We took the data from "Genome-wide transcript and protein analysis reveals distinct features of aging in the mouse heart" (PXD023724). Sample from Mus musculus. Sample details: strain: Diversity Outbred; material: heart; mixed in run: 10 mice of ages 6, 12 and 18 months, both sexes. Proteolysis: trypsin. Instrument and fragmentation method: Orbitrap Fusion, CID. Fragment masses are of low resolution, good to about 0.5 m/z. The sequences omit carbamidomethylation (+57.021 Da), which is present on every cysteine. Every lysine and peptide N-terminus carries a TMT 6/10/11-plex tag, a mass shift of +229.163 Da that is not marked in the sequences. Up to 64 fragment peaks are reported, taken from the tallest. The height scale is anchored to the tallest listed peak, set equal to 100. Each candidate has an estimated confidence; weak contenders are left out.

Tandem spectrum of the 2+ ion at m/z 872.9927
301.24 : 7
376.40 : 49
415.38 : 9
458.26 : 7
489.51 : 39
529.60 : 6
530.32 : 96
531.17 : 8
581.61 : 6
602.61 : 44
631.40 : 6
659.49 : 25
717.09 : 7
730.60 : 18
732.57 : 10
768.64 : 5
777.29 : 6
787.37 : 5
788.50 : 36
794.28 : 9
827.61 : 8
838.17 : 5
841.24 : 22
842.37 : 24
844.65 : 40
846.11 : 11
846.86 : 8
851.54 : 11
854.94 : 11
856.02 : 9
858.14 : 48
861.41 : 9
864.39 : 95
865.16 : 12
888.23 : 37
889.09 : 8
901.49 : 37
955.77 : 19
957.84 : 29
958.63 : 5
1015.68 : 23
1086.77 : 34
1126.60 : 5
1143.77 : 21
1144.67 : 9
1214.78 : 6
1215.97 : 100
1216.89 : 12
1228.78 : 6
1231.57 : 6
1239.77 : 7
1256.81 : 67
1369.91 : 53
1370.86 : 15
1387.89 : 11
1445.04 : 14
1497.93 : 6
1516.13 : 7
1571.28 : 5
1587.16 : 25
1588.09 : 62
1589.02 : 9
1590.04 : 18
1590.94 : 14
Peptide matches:
- ANDEELNQLLK: confident
Modifications: only the fixed ones
Molecular formula: C70[13C]8H131N17[15N]2O25
Mass error: -3.7 ppm
Neutral mass: 1743.971 Da
Termini: one end was not made by the enzyme
Residues the ladder does not order: none
Labelled peaks:
ion	m/z
b1	301.24
y1	376.40
b2	415.38
y2	489.51
b3	530.32
b3 iso1	531.17
y3	602.61
a4	631.40
b4	659.49
y4	730.60
b5	788.50
y5-NH3	827.61
y5	844.65
precursor-H2O(2+)	864.39
b6	901.49
y6	957.84
b7	1015.68
y7	1086.77
b8-NH3	1126.60
b8	1143.77
b8 iso1	1144.67
y8	1215.97
y8 iso1	1216.89
a9	1228.78
b9-NH3	1239.77
b9	1256.81
b10	1369.91
b10 iso1	1370.86
y10	1445.04